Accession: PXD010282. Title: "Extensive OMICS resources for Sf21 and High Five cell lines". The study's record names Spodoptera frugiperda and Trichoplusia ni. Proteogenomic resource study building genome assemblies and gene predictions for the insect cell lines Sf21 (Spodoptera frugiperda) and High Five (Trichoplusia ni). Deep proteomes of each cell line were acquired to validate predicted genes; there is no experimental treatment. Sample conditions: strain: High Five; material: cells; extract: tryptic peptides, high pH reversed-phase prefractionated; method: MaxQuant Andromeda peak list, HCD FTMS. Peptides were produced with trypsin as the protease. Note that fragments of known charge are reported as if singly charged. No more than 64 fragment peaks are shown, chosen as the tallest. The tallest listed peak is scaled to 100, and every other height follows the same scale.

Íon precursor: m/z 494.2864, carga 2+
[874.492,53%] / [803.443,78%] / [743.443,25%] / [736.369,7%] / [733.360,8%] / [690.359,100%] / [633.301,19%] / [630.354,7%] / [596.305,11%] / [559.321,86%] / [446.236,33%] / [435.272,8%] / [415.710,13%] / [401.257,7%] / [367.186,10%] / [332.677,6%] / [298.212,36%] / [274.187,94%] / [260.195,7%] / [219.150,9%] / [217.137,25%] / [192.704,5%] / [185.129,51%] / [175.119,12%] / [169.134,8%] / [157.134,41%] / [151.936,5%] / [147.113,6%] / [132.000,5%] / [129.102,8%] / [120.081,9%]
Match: LALMLGDVR, less likely; alternatively LALMIGDVR, less likely; alternatively IALMIGDVR, less likely
The I/L forms fit the peaks equally well.
Neutral mass: 986.558 Da
Assigned peaks, assuming the first:
* 175.12 = y1
* 274.19 = y2
* 446.24 = y4
* 559.32 = y5
* 690.36 = y6
* 803.44 = y7
* 874.49 = y8
* 185.13 = b2
* 298.21 = b3
* 157.13 = a2